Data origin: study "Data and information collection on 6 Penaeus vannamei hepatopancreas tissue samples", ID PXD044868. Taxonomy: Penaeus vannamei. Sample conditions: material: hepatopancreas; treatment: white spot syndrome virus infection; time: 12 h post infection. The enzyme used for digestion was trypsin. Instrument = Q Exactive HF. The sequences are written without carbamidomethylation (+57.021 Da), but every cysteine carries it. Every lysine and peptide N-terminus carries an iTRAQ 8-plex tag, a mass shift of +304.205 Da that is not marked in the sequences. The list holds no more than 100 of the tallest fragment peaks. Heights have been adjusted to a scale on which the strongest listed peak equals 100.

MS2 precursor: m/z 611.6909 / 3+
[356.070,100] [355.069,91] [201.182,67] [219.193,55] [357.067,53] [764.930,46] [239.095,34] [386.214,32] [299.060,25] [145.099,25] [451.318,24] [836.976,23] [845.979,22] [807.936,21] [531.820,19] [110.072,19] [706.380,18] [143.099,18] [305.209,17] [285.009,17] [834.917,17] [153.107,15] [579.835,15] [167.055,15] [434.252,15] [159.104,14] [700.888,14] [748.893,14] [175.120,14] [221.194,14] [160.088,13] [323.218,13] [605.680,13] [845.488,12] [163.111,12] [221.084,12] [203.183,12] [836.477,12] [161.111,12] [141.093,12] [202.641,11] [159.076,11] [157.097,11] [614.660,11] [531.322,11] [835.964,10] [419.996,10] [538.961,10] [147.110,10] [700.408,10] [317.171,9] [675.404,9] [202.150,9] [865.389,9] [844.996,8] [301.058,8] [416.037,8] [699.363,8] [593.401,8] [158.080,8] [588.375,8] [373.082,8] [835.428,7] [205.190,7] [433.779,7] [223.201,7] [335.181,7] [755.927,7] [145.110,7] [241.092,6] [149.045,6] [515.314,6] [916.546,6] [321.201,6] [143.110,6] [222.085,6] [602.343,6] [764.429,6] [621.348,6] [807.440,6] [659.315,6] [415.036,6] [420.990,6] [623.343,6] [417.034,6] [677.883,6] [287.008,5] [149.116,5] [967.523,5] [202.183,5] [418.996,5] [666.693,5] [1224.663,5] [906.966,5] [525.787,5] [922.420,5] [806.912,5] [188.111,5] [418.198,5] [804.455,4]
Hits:
#1 EKYESHK - 0.90
Chemical formula: C61[13C]21H133N20[15N]3O23
Explained intensity: 10%
Bonds covered: 6 of 6
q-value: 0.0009
Observed mass: 1832.051 Da
Residues the ladder does not order: none
Fragment matches:
mz,ion
451.318,y1
588.375,y2
675.404,y3
804.455,y4
967.523,y5
700.408,y6 2+
434.252,b1
433.779,b2 2+
515.314,b3 2+
579.835,b4 2+
623.343,b5 2+
605.680,prec-H2O 3+
110.072,imm(H)